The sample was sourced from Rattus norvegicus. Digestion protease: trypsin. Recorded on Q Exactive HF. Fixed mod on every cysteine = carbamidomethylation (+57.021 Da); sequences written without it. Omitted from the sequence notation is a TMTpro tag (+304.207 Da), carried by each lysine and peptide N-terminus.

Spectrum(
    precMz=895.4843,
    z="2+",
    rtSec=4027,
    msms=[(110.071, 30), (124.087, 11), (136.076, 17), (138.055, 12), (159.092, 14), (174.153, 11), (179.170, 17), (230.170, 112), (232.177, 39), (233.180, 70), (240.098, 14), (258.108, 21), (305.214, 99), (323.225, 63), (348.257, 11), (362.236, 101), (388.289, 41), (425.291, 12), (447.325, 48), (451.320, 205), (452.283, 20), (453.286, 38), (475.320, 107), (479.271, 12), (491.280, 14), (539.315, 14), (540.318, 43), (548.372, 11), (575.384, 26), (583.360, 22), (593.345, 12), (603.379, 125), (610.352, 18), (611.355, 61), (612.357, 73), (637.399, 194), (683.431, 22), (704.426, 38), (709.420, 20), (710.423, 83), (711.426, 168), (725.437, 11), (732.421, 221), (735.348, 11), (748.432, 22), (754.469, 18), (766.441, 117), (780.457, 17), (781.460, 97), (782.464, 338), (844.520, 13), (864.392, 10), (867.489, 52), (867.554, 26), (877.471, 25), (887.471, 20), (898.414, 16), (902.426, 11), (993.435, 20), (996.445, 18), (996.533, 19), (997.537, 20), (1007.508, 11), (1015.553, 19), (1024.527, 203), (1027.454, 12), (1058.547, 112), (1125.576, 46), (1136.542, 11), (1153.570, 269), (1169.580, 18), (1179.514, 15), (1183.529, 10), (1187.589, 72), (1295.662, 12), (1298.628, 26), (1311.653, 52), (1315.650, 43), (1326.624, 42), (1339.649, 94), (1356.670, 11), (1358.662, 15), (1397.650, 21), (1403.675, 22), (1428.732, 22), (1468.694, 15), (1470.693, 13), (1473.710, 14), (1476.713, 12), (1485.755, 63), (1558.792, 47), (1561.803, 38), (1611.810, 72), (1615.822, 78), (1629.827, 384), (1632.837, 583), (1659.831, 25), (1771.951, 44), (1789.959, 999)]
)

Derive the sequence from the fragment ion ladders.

The precursor m/z of 895.4843 at charge 2+ translates to a neutral mass of 1788.954 Da.

The y ladder begins at 19.018 (water plus a proton) and is read from the C-terminus:
y1 451.320: +432.302 = K(+304.21)
y2 637.399: +186.079 = W
y3 766.441: +129.042 = E
y5 1058.547: +292.106 = a gap (could be E + Y, in either order)
y6 1187.589: +129.042 = E
y7 1315.650: +128.061 = Q
y8 1428.732: +113.082 = L/I
MH+ exceeds the last y ion by 361.23, corresponding to G with the terminal +304.21

The b ladder begins at 1.007 (a proton) and is read from the N-terminus:
b1 362.236: +361.229 = G with the terminal +304.21
b2 475.320: +113.084 = L/I
b3 603.379: +128.059 = Q
b4 732.421: +129.042 = E
b6 1024.527: +292.106 = a gap (could be E + Y, in either order)
b7 1153.570: +129.043 = E
b8 1339.649: +186.079 = W
Remaining mass between the last b ion and MH+ - H2O: 432.30 = K(+304.21)

Partial sequence: GLQE{292.106}EWK. Any L could be I.

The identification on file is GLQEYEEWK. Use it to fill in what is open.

- YE: calculated 292.106, observed 292.106
Whole peptide: calculated 1788.954 Da, measured 1788.954.

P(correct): 99%
Annotation: parent (1789.96), b7 (1153.57), b4 (732.42), y1 (451.32), b6 (1024.53), y2 (637.40), b3 (603.38), y3 (766.44), y5 (1058.55), b2 (475.32), b1 (362.24), tag ion (305.21), b8 (1339.65), y6 (1187.59), a8 (1311.65), a2 (447.33), a7 (1125.58), y7 (1315.65), a4 (704.43), y7-NH3 (1298.63), a3 (575.38), b5-H2O (877.47), y8 (1428.73), y3-H2O (748.43), a6 isotope (997.54), a6 (996.53), y6-H2O (1169.58), immonium Y (136.08), immonium W (159.09), b7-NH3 (1136.54), b6-NH3 (1007.51)